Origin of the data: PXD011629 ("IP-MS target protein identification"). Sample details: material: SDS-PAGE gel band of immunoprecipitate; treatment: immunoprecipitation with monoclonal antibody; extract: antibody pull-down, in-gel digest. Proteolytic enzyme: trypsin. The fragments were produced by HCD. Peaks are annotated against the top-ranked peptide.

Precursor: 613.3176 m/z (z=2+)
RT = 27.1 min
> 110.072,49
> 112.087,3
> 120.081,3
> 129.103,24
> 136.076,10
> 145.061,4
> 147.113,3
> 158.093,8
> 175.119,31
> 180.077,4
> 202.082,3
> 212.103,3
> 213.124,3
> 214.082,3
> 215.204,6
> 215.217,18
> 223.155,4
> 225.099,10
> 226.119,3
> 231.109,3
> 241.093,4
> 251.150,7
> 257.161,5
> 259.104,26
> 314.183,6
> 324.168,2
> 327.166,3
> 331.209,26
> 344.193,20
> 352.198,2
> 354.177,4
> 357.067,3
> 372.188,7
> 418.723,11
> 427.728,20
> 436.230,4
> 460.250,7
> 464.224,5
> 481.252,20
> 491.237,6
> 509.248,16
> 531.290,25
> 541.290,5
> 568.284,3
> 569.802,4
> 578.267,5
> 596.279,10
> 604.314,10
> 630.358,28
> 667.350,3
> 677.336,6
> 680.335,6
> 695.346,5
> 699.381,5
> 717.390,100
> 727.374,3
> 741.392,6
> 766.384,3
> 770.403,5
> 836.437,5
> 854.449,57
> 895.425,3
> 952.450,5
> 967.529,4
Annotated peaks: 175.119 y1, 331.209 y3, 460.250 y4, 531.290 y5, 630.358 y6, 717.390 y7, 854.449 y8, 427.728 y8++, 967.529 y9, 541.290 y11++, 569.802 y12++, 145.061 b2, 202.082 b3, 259.104 b4, 372.188 b5, 509.248 b6, 596.279 b7, 695.346 b8, 766.384 b9, 895.425 b10, 952.450 b11, 158.093 y1-NH3, 257.161 y2-NH3, 314.183 y3-NH3, 699.381 y7-H2O, 836.437 y8-H2O, 418.723 y8-H2O++, 241.093 b4-H2O, 354.177 b5-H2O, 491.237 b6-H2O, 578.267 b7-H2O, 677.336 b8-H2O, 231.109 a4, 344.193 a5, 481.252 a6, 568.284 a7, 667.350 a8, 604.314 parent-H2O++, 223.155 int LH-CO, 225.099 int HS, 251.150 int LH, 324.168 int HSV, 110.072 imm(H), 112.087 imm(R-NH3)
Match: SGGGLHSVAEGVR
Chance of being right: 99%
Alternative assignments: none
Modified residues: none | Backbone bonds with an ion: 12 of 12 | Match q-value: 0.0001 | Protein: Box C/D snoRNA protein 1 (ZNHIT6, Q9NWK9) | Protein's organism: Homo sapiens | Neutral mass: 1224.621 Da